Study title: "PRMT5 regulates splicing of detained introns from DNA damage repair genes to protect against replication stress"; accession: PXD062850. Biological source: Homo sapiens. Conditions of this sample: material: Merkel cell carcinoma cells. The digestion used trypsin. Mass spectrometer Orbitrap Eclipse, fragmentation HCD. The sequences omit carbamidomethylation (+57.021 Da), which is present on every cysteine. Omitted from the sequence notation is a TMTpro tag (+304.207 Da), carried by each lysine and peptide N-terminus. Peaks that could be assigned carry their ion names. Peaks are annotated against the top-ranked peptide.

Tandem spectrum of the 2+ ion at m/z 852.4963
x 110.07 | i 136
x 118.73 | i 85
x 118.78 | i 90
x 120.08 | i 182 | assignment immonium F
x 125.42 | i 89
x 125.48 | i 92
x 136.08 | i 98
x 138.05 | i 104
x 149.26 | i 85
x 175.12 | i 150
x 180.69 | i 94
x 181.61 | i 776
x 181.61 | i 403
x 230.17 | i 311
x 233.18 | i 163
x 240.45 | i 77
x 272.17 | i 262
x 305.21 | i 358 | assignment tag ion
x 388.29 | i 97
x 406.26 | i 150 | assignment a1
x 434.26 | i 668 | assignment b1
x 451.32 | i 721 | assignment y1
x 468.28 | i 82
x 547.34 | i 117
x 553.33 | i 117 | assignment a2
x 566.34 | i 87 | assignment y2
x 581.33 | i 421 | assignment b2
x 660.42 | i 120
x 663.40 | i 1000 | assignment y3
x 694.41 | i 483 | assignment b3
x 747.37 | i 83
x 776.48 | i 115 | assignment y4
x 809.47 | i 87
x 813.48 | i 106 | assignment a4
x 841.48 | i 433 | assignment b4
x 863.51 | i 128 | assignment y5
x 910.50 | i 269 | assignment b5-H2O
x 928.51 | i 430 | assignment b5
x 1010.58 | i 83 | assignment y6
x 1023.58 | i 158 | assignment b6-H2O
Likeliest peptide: EFLFSLPDK, probability 99%
Modifications: only the fixed ones; Molecular formula: C69[13C]14H128N12[15N]4O21; Calculated monoisotopic mass: 1702.9791 Da; Precursor mass error: -0.6 ppm; Explained intensity: 62%; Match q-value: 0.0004; Protein's organism: Homo sapiens; Order not fixed by the main ion series: none